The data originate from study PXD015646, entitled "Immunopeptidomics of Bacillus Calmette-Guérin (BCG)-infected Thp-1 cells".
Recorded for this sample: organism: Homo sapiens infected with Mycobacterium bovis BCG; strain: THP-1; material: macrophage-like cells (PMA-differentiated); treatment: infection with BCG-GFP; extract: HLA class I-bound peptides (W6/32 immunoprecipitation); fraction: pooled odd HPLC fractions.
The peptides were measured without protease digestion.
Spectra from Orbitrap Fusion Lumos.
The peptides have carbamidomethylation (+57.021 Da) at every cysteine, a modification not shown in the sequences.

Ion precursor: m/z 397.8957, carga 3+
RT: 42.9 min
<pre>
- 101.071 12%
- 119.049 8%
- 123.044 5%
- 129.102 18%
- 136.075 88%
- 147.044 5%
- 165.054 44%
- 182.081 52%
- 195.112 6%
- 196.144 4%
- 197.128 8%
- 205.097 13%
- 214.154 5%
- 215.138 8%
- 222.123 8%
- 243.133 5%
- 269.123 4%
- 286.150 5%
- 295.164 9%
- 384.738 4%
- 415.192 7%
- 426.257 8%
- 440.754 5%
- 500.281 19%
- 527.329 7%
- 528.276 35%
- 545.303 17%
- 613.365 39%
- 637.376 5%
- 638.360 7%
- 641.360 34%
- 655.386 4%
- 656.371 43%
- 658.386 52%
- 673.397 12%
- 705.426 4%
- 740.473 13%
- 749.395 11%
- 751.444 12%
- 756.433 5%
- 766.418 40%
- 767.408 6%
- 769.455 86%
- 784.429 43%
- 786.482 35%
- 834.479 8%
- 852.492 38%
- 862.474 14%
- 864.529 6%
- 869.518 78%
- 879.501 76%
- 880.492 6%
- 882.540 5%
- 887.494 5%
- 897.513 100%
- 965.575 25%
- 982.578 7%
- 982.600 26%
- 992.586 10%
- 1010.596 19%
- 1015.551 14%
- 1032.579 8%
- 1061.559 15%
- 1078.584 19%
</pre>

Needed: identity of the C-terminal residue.
Y, tyrosine.

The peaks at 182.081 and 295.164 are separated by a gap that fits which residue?
For a gap of 113.083, the match is leucine or isoleucine (L/I), with residue mass 113.084.

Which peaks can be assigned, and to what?
182.081: y1, 295.164: y2, 1078.584: y8, 243.133: b2, 528.276: b4, 641.360: b5, 769.455: b6, 897.513: b7, 1010.596: b8, 1061.559: y8-NH3, 751.444: b6-H2O, 879.501: b7-H2O, 880.492: b7-NH3, 992.586: b8-H2O, 215.138: a2, 500.281: a4, 613.365: a5, 869.518: a7, 982.600: a8, 286.150: int ER, 415.192: int ERE, 527.329: int RELK, 101.071: Q immonium, 136.075: Y immonium

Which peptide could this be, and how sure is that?
#1 LERELKQLY: confident

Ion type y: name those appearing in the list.
y1, y2 and y8.

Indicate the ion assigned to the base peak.
m/z 897.513 is b7: the first 7 residues (LERELKQ), charge 1+.

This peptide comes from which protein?
Actin-related protein 2 (ACTR2, P61160, Homo sapiens), residues 317 to 325.